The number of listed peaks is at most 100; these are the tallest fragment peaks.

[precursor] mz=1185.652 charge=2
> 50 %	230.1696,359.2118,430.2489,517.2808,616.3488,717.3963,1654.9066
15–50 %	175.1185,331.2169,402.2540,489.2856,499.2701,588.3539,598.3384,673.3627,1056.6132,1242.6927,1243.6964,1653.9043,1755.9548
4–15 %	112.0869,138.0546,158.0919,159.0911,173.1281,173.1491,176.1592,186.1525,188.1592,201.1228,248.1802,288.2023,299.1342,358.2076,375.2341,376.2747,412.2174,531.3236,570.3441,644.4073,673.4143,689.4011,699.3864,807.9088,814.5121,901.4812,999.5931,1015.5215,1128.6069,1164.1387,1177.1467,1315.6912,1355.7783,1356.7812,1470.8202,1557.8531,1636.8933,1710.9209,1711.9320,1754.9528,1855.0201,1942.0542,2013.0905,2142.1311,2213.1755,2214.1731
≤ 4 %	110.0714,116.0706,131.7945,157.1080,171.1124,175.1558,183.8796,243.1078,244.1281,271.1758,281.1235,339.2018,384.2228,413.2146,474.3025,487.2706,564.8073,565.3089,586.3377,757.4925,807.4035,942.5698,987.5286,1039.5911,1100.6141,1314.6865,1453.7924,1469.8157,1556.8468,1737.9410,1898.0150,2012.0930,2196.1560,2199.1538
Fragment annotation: 175.1185 is y1+, 288.2023 is y2+, 375.2341 is y3+, 474.3025 is y4+, 531.3236 is y5+, 644.4073 is y6+, 757.4925 is y7+, 814.5121 is y8+, 942.5698 is y9+, 999.5931 is y10+, 1056.6132 is y11+, 1242.6927 is y12+, 1355.7783 is y13+, 1469.8157 is y14+, 1556.8468 is y15+, 1653.9043 is y16+, 1754.9528 is y17+, 2012.0930 is y20+, 359.2118 is b1+, 430.2489 is b2+, 517.2808 is b3+, 616.3488 is b4+, 717.3963 is b5+, 901.4812 is b7+, 1015.5215 is b8+, 1128.6069 is b9+, 1314.6865 is b10+, 157.1080 is y1-H2O+, 158.0919 is y1-NH3+, 271.1758 is y2-NH3+, 358.2076 is y3-NH3+, 1039.5911 is y11-NH3+, 499.2701 is b3-H2O+, 598.3384 is b4-H2O+, 699.3864 is b5-H2O+, 331.2169 is a1+, 402.2540 is a2+, 489.2856 is a3+, 588.3539 is a4+, 689.4011 is a5+, 987.5286 is a8+, 1100.6141 is a9+, 1177.1467 is precursor-NH3++, 171.1124 is int GL, 173.1281 is int VT-CO, 201.1228 is int VT, 243.1078 is int GGQ, 244.1281 is int GVS, 281.1235 is int PSN-H2O, 299.1342 is int PSN, 412.2174 is int PSNL, 112.0869 is imm. R-NH3, 159.0911 is imm. W, 230.1696 is intact tag, 1243.6964 is y12+ isotope, 1315.6912 is b10+ isotope
Ranked matches:
1. (tmt)-EASVTPSNLWGGQGLLGVSIR - 0.99
Mods: a TMT 6/10/11-plex tag on the N-terminus | Calculated monoisotopic mass: 2369.2906 Da | Bonds covered: 20 of 20 | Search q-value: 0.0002 | Protein: Golgi reassembly-stacking protein 2 (Gorasp2, Q99JX3) | Neutral mass: 2369.289 Da

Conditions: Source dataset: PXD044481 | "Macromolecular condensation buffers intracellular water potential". Organism of origin: Mus musculus. Experimental condition: material: primary lung fibroblasts; tmt channels: control, hypoosmotic, hyperosmotic, low temperature, high temperature (duplicates) mixed in one run. Enzyme used for proteolysis: trypsin. The mass spectrometer used was Q Exactive, with HCD as the fragmentation method.